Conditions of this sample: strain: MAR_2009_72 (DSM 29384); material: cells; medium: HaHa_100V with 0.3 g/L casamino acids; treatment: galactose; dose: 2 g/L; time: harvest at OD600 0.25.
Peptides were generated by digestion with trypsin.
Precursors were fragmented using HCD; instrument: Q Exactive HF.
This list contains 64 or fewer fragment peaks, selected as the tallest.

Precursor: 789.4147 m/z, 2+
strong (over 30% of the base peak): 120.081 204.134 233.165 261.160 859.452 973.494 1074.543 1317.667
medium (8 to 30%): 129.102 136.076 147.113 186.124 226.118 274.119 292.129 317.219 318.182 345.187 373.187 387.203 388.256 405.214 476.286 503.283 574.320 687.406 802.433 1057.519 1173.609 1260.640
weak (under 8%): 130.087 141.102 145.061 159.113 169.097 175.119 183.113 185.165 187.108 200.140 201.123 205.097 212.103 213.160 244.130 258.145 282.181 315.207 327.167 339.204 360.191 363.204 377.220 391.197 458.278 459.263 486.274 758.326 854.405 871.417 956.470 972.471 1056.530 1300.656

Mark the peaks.
120.081 [imm. F] | 129.102 [y_1-H2O] | 130.087 [y_1-NH3] | 145.061 [internal-GS] | 147.113 [y_1] | 183.113 [internal-VT-H2O] | 186.124 [y_2-H2O] | 187.108 [y_2-NH3] | 201.123 [internal-VT] | 204.134 [y_2] | 205.097 [internal-FG] | 226.118 [internal-GSV-H2O] | 233.165 [a_2] | 244.130 [internal-GSV] | 261.160 [b_2] | 274.119 [internal-FGS-H2O] | 292.129 [internal-FGS] | 317.219 [y_3] | 318.182 [b_3] | 377.220 [a_4] | 387.203 [b_4-H2O] | 388.256 [y_4] | 391.197 [internal-FGSV] | 405.214 [b_4] | 486.274 [b_5-H2O] | 503.283 [y_5] | 574.320 [y_6] | 687.406 [y_7] | 802.433 [y_8] | 859.452 [y_9] | 956.470 [y_10-NH3] | 973.494 [y_10] | 1056.530 [y_11-H2O] | 1074.543 [y_11] | 1173.609 [y_12] | 1260.640 [y_13] | 1317.667 [y_14]

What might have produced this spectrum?
LFGSVTNGDLADALGK (0.99)

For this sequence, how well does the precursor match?
The error is +3.3 ppm, given a calculated m/z of 789.4121.

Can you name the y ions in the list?
y1, y2, y3, y4, y5, y6, y7, y8, y9, y10, y11, y12, y13 and y14.

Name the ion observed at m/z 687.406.
What appears at m/z 687.406 is y_7, namely the last 7 residues (LADALGK), charge 1+.

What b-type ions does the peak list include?
b2, b3 and b4.